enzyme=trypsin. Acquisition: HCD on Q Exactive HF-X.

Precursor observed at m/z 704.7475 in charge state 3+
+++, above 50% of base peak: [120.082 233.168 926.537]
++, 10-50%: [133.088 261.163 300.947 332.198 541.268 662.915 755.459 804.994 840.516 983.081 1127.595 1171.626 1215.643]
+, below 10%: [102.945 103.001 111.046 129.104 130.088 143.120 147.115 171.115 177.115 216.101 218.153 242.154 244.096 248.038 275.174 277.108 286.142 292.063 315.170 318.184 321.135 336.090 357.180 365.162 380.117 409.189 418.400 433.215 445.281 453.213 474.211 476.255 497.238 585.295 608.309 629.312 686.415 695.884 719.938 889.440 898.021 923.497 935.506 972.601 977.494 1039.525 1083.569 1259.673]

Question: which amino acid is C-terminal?
K = lysine.

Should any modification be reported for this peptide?
No reportable modification.

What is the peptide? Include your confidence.
FLGDAVANPVRPFVAIIGGAK (prob. 99%)

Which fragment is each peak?
147.115 y1; 218.153 y2; 275.174 y3; 332.198 y4; 445.281 y5; 972.601 y10; 662.915 y13++; 719.938 y14++; 755.459 y15++; 804.994 y16++; 840.516 y17++; 898.021 y18++; 926.537 y19++; 983.081 y20++; 261.163 b2; 318.184 b3; 433.215 b4; 129.104 y1-H2O; 130.088 y1-NH3; 315.170 y4-NH3; 233.168 a2; 143.120 int LG-CO; 171.115 int LG; 242.154 int AVA; 244.096 int GDA; 286.142 int LGD; 357.180 int LGDA; 120.082 F immonium

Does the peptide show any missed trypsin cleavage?
Zero missed sites.